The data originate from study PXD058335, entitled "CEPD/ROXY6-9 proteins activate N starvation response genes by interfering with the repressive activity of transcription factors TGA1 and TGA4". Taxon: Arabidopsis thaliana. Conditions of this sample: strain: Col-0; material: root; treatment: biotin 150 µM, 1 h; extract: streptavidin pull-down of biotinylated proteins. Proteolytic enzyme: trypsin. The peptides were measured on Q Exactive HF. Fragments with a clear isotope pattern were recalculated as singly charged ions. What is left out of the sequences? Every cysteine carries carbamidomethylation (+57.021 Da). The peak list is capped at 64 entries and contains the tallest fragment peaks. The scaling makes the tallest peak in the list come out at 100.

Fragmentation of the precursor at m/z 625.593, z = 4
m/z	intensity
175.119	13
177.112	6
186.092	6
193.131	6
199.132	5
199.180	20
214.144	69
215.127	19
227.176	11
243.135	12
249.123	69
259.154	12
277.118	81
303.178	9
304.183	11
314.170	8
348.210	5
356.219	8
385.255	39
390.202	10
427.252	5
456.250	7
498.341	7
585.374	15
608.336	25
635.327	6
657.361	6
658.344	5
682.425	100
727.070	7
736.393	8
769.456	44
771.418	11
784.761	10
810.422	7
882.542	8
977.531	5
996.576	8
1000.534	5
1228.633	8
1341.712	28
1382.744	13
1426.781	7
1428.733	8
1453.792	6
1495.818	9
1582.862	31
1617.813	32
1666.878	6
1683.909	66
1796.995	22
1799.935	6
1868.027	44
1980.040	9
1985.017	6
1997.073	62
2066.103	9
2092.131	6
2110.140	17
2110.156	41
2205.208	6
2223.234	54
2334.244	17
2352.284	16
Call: no confident match